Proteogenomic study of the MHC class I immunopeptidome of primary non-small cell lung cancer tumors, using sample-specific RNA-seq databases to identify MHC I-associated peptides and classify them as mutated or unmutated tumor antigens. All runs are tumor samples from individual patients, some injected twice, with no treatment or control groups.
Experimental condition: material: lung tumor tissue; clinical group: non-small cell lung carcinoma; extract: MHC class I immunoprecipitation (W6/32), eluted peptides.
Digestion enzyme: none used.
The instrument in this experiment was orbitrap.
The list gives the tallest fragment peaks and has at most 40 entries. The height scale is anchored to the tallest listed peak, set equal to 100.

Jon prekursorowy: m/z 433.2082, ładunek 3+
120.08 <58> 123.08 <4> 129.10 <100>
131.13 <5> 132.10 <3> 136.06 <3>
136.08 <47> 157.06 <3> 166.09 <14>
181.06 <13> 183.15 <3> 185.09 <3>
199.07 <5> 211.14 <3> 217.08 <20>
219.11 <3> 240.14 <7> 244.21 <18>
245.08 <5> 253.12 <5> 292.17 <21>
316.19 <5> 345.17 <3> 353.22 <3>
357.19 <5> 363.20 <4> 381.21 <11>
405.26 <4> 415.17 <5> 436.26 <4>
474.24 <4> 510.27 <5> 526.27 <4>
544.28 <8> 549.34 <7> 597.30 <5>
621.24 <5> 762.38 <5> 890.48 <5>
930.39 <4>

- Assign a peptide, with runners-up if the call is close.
  DEYKAFYKSF
Chance of being right: 99%

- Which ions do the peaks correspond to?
  166.09: y1 +F
253.12: y2 +S
381.21: y3 +K
544.28: y4 +Y
762.38: y6 +AF
890.48: y7 +K
245.08: b2 +DE
363.20: y3-18
526.27: y4-18
217.08: a2
219.11: int. AF
292.17: int. YK
510.27: int. YKAF
120.08: imm. F
136.08: imm. Y

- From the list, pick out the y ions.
  y1, y2, y3, y4, y6 and y7.

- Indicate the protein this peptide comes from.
  Endoplasmin (HSP90B1, P14625), residues 353 to 362.

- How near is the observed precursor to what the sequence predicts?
  The mass error is +0.1 ppm, as the calculated m/z is 433.2082.

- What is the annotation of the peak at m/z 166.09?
  That's y1 at m/z 166.09, in other words the last residue (F), charge 1+.